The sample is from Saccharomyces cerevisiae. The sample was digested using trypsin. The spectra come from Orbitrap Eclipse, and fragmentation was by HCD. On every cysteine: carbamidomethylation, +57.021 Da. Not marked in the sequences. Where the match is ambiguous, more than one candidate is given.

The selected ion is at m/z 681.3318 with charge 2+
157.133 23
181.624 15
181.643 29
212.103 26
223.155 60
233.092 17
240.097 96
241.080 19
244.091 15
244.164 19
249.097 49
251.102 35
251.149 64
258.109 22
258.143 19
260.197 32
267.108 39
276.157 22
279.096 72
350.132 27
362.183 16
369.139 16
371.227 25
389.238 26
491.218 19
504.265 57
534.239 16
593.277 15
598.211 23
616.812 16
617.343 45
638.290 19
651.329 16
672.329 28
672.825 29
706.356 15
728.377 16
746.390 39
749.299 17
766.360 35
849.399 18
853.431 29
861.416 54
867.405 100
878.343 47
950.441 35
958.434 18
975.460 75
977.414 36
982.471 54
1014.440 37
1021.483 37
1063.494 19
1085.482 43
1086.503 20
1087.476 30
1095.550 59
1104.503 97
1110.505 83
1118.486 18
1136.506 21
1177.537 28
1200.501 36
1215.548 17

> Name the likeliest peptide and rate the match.
EHLEFIESTEK, probability 0.99

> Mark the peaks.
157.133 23 none
181.624 15 none
181.643 29 none
212.103 26 none
223.155 60 none
233.092 17 none
240.097 96 none
241.080 19 none
244.091 15 none
244.164 19 none
249.097 49 b2-H2O
251.102 35 none
251.149 64 none
258.109 22 none
258.143 19 y2-H2O
260.197 32 none
267.108 39 b2
276.157 22 y2
279.096 72 none
350.132 27 none
362.183 16 b3-H2O
369.139 16 none
371.227 25 none
389.238 26 none
491.218 19 b4-H2O
504.265 57 none
534.239 16 none
593.277 15 y5
598.211 23 none
616.812 16 y10^2+
617.343 45 none
638.290 19 b5-H2O
651.329 16 none
672.329 28 p-H2O^2+
672.825 29 p-NH3^2+
706.356 15 y6
728.377 16 none
746.390 39 none
749.299 17 none
766.360 35 none
849.399 18 none
853.431 29 y7
861.416 54 none
867.405 100 none
878.343 47 none
950.441 35 none
958.434 18 none
975.460 75 none
977.414 36 none
982.471 54 y8
1014.440 37 none
1021.483 37 none
1063.494 19 none
1085.482 43 none
1086.503 20 b9
1087.476 30 none
1095.550 59 y9
1104.503 97 none
1110.505 83 none
1118.486 18 none
1136.506 21 none
1177.537 28 none
1200.501 36 none
1215.548 17 b10
Another precursor seems to contribute: YDAM[Oxidation]TDEFVEK [z=2] - 279.096 [b2], 350.132 [b3], 651.329 [y5], 766.360 [y6], 867.405 [y7], 1014.440 [y8], 1085.482 [y9], 1200.501 [y10]